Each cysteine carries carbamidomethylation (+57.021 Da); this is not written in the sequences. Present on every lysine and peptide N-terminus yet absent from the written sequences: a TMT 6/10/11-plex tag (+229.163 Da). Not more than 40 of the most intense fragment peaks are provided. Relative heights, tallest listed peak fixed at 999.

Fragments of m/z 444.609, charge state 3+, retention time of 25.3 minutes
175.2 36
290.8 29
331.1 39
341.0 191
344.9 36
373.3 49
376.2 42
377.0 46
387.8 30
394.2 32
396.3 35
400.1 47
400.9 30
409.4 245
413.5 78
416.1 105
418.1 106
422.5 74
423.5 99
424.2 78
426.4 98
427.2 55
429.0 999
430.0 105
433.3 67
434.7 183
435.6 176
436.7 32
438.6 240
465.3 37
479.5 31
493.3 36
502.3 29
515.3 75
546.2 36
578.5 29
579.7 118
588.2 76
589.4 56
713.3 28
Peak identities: 175.2 y1, 502.3 y4, 377.0 y6(2+), 426.4 y7(2+), 424.2 b2, 416.1 b6(2+), 579.7 b9(2+), 396.3 a2, 438.6 prec-18(3+)
What it could be:
#1 GHGVLHTLIR: strong
Formula: C57[13C]4H103N18[15N]O14; Calculated monoisotopic mass: 1330.8036 Da; Bonds covered: 5 of 9; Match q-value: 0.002; Source protein: DDB1- and CUL4-associated factor 11 (DCAF11, Q8TEB1); Organism: Homo sapiens; Measured neutral mass: 1330.805 Da; Order not fixed by the main ion series: G1-H2, L5-H6, T7-I9

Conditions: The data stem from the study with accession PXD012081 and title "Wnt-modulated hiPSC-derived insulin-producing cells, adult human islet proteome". Taxonomy: Homo sapiens. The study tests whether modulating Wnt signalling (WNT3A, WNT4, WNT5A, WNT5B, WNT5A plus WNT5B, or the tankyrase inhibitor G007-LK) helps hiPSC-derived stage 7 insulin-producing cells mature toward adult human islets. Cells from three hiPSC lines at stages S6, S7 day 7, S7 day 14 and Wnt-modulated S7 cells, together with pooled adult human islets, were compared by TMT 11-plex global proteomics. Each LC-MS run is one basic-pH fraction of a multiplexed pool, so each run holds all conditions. Sample details: run type: fraction series; material: hiPSC-derived pancreatic endocrine cells and adult pancreatic islets (mixed in TMT pool); extract: basic pH reversed-phase peptide fraction. The proteins underwent trypsin digestion. Acquisition details: instrument Orbitrap Fusion, fragmentation CID. Fragment masses are of low resolution, good to about 0.5 m/z.